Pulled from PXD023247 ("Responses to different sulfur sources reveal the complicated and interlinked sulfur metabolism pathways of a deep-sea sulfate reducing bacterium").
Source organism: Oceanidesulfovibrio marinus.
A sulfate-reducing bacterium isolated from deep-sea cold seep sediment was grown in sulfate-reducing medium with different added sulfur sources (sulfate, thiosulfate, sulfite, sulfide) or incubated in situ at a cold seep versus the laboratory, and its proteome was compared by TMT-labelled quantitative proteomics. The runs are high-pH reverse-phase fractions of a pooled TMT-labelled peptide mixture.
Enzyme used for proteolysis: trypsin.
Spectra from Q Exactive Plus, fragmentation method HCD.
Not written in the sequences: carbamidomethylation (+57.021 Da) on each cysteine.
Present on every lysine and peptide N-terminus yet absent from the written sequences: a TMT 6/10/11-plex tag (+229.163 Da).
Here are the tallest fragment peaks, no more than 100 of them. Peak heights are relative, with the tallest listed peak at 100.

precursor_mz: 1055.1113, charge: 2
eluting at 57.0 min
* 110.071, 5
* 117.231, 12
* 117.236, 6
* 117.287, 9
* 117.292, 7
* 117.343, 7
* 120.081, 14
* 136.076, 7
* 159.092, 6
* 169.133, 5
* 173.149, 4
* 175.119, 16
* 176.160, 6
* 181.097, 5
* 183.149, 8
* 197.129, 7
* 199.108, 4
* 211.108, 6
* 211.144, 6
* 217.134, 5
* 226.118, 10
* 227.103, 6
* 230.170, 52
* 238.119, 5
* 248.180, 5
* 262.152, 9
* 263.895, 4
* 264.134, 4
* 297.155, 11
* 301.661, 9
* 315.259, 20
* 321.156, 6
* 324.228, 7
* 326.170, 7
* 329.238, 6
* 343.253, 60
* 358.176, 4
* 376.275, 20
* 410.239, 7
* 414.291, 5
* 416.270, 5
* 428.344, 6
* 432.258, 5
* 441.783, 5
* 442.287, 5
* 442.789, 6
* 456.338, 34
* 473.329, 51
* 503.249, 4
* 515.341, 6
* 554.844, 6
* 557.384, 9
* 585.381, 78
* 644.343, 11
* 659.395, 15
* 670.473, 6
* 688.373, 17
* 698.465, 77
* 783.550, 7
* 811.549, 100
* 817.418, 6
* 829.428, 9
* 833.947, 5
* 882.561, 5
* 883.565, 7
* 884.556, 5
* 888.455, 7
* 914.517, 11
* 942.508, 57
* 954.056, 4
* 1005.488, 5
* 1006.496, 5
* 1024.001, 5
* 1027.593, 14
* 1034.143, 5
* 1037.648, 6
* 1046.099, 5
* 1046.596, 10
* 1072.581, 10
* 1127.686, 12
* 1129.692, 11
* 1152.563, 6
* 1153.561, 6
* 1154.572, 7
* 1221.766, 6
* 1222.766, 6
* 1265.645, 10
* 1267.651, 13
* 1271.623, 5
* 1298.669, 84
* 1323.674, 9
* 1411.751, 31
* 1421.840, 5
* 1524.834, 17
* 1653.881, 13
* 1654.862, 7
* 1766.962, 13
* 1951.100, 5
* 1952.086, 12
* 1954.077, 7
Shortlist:
- LLEILPEALAEQQAVSR | almost certain, 99%
Modified residues: only the fixed ones | Intensity explained: 56% | Bond coverage: 12 of 16 | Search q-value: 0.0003 | Neutral mass: 2108.208 Da | Stretches of unproven order: P6-E7, A8-L9, A14-V15
Fragment assignments: 175.12 = y1, 183.15 = internal-LP-28, 199.11 = internal-PE-28, 211.14 = internal-LP, 227.10 = internal-PE, 230.17 = cleaved tag, 262.15 = y2, 315.26 = a1, 324.23 = internal-ILP, 343.25 = b1, 428.34 = a2, 432.26 = y4, 456.34 = b2, 557.38 = a3, 585.38 = b3, 670.47 = a4, 688.37 = y6, 698.47 = b4, 783.55 = a5, 811.55 = b5, 817.42 = y7, 888.46 = y8, 1037.65 = b7, 1046.10 = precursor-18^2, 1046.60 = precursor-17^2, 1072.58 = y10, 1221.77 = b9, 1222.77 = b9 iso1, 1298.67 = y12, 1411.75 = y13, 1421.84 = b11, 1524.83 = y14, 1653.88 = y15, 1766.96 = y16